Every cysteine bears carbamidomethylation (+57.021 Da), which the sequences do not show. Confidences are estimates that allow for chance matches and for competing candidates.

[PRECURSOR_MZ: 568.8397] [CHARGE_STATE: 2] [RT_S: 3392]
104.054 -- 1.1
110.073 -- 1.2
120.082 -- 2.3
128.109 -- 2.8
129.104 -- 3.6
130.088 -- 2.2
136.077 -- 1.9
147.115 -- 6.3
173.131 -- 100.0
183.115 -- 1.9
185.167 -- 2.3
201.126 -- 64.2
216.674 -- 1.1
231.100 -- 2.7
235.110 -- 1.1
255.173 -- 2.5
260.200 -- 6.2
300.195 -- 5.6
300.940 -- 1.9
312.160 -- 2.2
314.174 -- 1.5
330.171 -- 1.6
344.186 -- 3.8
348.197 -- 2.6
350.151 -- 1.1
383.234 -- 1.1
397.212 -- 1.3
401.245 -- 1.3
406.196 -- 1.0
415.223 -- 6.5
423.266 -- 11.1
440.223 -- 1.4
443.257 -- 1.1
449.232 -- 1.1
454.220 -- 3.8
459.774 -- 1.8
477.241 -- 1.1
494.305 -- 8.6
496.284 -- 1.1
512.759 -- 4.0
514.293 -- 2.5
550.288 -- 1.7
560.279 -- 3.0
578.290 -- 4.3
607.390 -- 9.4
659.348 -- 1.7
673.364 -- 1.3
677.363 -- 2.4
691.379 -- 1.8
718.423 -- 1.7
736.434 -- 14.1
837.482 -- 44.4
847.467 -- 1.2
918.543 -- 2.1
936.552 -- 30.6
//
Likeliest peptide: SLVTELAYLK [confident, 99%]
PTMs: none
Mass error: +14.0 ppm
Bond coverage: 8 of 9
From protein: Adenylosuccinate synthetase (purA, A0A2R8A4T9)
Position in protein: 78-87
Protein's organism: Carnobacterium divergens
Observed mass: 1135.665 Da
Annotation: y1-H2O (129.104) | y1-NH3 (130.088) | immonium Y (136.077) | y1 (147.115) | a2 (173.131) | b2-H2O (183.115) | b2 (201.126) | TE internal (231.100) | AY internal (235.110) | y2 (260.200) | b3 (300.195) | VTE-H2O internal (312.160) | ELA internal (314.174) | VTE internal (330.171) | TEL internal (344.186) | LAY internal (348.197) | b4-H2O (383.234) | b4 (401.245) | TELA internal (415.223) | y3 (423.266) | LVTE internal (443.257) | y8-H2O++ (459.774) | ELAY internal (477.241) | y4 (494.305) | y5 (607.390) | y6-H2O (718.423) | y6 (736.434) | y7 (837.482) | y8-H2O (918.543) | y8 (936.552)

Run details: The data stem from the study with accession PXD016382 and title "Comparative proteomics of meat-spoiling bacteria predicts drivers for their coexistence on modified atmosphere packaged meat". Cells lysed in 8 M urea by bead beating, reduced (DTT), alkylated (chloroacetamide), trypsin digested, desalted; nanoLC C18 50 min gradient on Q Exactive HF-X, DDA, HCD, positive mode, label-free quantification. Experimental condition: material: bacterial cells; medium: meat simulation medium; time: exponential growth phase. Digestion protease: trypsin. Instrument: Q Exactive HF-X (fragmentation by HCD).